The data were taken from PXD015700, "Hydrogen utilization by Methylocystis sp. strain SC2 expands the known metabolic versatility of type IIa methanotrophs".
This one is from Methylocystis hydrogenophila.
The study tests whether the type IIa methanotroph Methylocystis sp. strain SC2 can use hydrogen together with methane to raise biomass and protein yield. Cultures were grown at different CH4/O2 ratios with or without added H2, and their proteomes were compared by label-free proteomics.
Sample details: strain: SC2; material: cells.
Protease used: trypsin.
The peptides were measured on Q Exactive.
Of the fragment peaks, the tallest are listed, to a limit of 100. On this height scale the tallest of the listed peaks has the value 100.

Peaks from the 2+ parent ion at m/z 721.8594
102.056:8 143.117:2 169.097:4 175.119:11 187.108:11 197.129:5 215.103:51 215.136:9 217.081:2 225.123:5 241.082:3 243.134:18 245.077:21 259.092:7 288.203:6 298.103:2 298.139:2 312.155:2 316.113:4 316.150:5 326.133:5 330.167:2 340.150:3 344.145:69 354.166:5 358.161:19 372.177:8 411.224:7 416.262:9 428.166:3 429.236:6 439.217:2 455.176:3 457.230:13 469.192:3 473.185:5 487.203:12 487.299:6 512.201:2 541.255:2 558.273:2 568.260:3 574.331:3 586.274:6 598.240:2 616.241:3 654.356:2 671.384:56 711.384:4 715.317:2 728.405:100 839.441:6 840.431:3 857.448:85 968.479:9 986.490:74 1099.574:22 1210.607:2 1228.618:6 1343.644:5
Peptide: VDELEEGPSAQLR
Estimated probability: 0.99
Modified residues: none
Chemical formula: C60H99N17O24
Calculated mass: 1441.7049 Da
Matched intensity: 92%
Order taken from the database: none
Explained peaks: 175.119: y1+ | 288.203: y2+ | 416.262: y3+ | 487.299: y4+ | 574.331: y5+ | 671.384: y6+ | 728.405: y7+ | 857.448: y8+ | 986.490: y9+ | 1099.574: y10+ | 1228.618: y11+ | 1343.644: y12+ | 215.103: b2+ | 344.145: b3+ | 457.230: b4+ | 586.274: b5+ | 715.317: b6+ | 654.356: y6-NH3+ | 711.384: y7-NH3+ | 839.441: y8-H2O+ | 968.479: y9-H2O+ | 1210.607: y11-H2O+ | 326.133: b3-H2O+ | 439.217: b4-H2O+ | 568.260: b5-H2O+ | 187.108: a2+ | 316.150: a3+ | 429.236: a4+ | 217.081: internal DE-CO | 225.123: internal EL-H2O | 241.082: internal EE-H2O | 243.134: internal EL | 245.077: internal DE | 259.092: internal EE | 298.103: internal EEG-H2O | 316.113: internal EEG | 340.150: internal DEL-H2O | 354.166: internal ELE-H2O | 358.161: internal DEL | 372.177: internal ELE | 487.203: internal DELE | 102.056: imm. E